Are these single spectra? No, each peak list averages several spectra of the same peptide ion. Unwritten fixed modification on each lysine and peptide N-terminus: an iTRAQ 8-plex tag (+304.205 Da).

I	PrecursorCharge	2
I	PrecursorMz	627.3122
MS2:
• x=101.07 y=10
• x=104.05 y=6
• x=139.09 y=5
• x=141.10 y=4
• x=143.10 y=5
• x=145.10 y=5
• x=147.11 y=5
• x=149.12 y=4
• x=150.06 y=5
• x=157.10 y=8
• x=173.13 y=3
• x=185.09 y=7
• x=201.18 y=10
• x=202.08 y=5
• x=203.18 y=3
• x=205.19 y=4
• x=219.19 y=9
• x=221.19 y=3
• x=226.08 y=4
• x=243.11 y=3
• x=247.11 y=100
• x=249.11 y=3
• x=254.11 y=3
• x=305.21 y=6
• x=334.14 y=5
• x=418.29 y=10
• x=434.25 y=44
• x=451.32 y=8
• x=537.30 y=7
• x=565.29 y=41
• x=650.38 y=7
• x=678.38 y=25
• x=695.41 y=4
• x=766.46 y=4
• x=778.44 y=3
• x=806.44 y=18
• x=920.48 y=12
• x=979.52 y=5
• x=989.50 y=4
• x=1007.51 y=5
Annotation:
  150.06 y1
  247.11 y2
  334.14 y3
  434.25 b1
  565.29 b2
  678.38 b3
  806.44 b4
  920.48 b5
  1007.51 b6
  989.50 b6-H2O
  537.30 a2
  650.38 a3
  778.44 a4
  979.52 a6
  157.10 int SP-CO
  185.09 int SP
  202.08 int NS
  243.11 int QN
  101.07 imm. Q
  104.05 imm. M
  305.21 tag ion
Peptide: EMLQNSPM (confidence 99%)
Intensity explained: 77%; Backbone bonds with an ion: 7 of 7; Species: Escherichia coli

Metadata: The sample was sourced from Escherichia coli. Fragmentation method: HCD.